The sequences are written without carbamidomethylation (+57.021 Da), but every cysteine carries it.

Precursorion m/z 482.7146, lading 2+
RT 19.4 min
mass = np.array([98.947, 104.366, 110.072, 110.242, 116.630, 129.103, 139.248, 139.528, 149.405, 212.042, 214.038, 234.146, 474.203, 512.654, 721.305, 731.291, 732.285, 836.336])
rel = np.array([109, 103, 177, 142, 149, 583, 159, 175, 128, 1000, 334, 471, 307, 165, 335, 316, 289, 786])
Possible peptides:
1. KDEENDSK | very likely
PTMs: none; Calculated monoisotopic mass: 963.4145 Da; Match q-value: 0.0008; Taxon: Homo sapiens; Neutral mass: 963.415 Da; Order not fixed by the main ion series: E3-D6, S7-K8
Ion assignments: 129.103 [y1-H2O]; 234.146 [y2]; 474.203 [precursor-NH3++]; 721.305 [y6]; 731.291 [b6]; 836.336 [y7]

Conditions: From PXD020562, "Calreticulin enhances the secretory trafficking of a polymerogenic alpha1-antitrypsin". This sample is of Homo sapiens origin. Protein cleavage by trypsin. The fragments were produced by HCD.